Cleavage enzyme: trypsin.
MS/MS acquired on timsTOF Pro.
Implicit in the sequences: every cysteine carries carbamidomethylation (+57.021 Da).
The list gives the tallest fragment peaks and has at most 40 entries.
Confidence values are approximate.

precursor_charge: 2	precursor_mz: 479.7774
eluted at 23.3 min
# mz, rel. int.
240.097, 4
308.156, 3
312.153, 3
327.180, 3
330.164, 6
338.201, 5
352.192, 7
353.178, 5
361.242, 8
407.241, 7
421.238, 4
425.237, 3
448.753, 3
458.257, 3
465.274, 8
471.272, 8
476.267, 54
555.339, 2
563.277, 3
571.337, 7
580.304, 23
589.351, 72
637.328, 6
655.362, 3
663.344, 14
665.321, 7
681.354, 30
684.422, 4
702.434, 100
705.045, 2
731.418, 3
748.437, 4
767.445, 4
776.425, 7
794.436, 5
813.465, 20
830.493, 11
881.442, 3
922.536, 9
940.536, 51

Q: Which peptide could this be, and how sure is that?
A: QQLLDTLK
Assignment confidence: secure

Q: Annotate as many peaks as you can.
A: 361.242 -> y(3) +TLK | 476.267 -> y(4) +D | 589.351 -> y(5) +L | 702.434 -> y(6) +L | 830.493 -> y(7) +Q | 458.257 -> y(4)-H2O | 571.337 -> y(5)-H2O | 684.422 -> y(6)-H2O | 813.465 -> y(7)-NH3 | 407.241 -> y(7)-NH3++ | 240.097 -> b(2)-NH3 | 352.192 -> b(3)-H2O | 353.178 -> b(3)-NH3 | 465.274 -> b(4)-H2O | 580.304 -> b(5)-H2O | 681.354 -> b(6)-H2O | 794.436 -> b(7)-H2O | 312.153 -> int(LDT-H2O) | 330.164 -> int(LDT)

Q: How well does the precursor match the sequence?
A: The calculated value is m/z 479.7820, and the resulting error is -9.6 ppm.